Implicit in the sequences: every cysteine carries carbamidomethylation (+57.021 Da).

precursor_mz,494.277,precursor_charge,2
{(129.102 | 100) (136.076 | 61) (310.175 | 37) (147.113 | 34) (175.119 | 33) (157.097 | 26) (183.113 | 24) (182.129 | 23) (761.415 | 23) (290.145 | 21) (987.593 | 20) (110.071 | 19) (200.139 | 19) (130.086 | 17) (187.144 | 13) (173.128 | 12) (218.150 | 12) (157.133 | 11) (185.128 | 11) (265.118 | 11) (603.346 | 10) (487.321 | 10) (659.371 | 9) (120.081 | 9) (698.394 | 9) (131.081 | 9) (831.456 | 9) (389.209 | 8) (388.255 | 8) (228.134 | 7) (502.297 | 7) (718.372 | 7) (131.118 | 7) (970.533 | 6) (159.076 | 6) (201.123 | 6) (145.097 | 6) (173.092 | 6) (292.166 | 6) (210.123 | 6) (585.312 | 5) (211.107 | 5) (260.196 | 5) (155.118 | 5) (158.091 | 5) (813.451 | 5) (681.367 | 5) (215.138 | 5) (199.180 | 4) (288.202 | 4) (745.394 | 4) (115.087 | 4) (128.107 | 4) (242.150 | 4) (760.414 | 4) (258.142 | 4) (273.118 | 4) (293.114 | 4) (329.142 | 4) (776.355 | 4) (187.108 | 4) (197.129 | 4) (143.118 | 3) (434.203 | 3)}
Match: GVATGDVGIAK
Estimated probability: 99%
Next best: none found
Modified residues: none
Formula: C42H74N12O15
Matched intensity: 36%
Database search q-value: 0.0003
Residues whose order the peaks leave open: G1-V2, G5-D6, G8-I9
Matched peaks: 129.102 [a2], 130.086 [y1-NH3], 147.113 [y1], 157.097 [b2], 200.139 [a3], 201.123 [y2-NH3], 210.123 [b3-H2O], 218.150 [y2], 228.134 [b3], 242.150 [internal GIA], 329.142 [internal GDVG], 388.255 [y4], 487.321 [y5], 659.371 [y7], 760.414 [y8], 813.451 [y9-H2O], 831.456 [y9]

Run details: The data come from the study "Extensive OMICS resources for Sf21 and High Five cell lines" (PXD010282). Organisms in this study: Spodoptera frugiperda and Trichoplusia ni. Conditions of this sample: strain: Sf21; material: cells; extract: tryptic peptides, high pH reversed-phase prefractionated; method: MaxQuant Andromeda peak list, HCD FTMS. The enzyme used for digestion was trypsin. Fragments with a clear isotope pattern were recalculated as singly charged ions.